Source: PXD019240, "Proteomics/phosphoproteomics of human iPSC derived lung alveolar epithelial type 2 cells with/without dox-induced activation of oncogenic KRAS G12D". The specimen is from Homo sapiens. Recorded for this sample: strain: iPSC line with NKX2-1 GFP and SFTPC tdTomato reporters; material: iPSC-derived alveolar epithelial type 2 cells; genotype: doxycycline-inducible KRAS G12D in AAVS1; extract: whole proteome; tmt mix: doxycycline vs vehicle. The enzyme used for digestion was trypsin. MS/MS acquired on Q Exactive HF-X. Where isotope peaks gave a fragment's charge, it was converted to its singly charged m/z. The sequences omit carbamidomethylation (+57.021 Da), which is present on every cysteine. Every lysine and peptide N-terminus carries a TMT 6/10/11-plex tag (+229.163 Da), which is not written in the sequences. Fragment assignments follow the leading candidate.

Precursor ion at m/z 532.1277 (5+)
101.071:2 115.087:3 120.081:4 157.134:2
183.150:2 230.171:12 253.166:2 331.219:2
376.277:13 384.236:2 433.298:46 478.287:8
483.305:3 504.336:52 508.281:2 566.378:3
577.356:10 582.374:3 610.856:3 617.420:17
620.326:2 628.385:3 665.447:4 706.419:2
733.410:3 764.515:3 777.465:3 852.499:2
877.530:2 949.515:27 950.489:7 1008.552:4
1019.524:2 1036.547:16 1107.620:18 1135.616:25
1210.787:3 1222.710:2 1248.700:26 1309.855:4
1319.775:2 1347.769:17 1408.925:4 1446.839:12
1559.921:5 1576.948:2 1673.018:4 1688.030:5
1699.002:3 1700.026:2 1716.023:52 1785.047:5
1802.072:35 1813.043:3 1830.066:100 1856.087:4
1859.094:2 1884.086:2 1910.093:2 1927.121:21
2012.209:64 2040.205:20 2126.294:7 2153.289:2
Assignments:
  376.277 y1 +K
  433.298 y2 +G
  504.336 y3 +A
  617.420 y4 +I
  1210.787 y9
  1309.855 y10 +V
  1408.925 y11 +V
  508.281 b2 +MF
  777.465 b4 +LR
  949.515 b6 +GD
  1036.547 b7 +S
  1135.616 b8 +V
  1248.700 b9 +I
  1347.769 b10 +V
  1446.839 b11 +V
  1559.921 b12 +L
  1716.023 b13 +R
  1830.066 b14 +N
  1927.121 b15 +P
  2040.205 b16 +L
  2153.289 b17 +I
  1019.524 b7-NH3
  1699.002 b13-NH3
  1813.043 b14-NH3
  1910.093 b15-NH3
  1008.552 a7
  1107.620 a8
  1319.775 a10
  1688.030 a13
  1802.072 a14
  2012.209 a16
  384.236 internal-LRN
  483.305 internal-VLRN
  120.081 imm. F
  230.171 tag ion
Candidate: MFLRGDSVIVVLRNPLIAGK
Match confidence: confident
Could also be: n/a
Modified residues: only the fixed ones
Formula: C116[13C]8H212N30[15N]2O29S
Precursor mass error: -0.2 ppm
Bond coverage: 16 of 19
Taxon: Homo sapiens
Observed mass: 2655.602 Da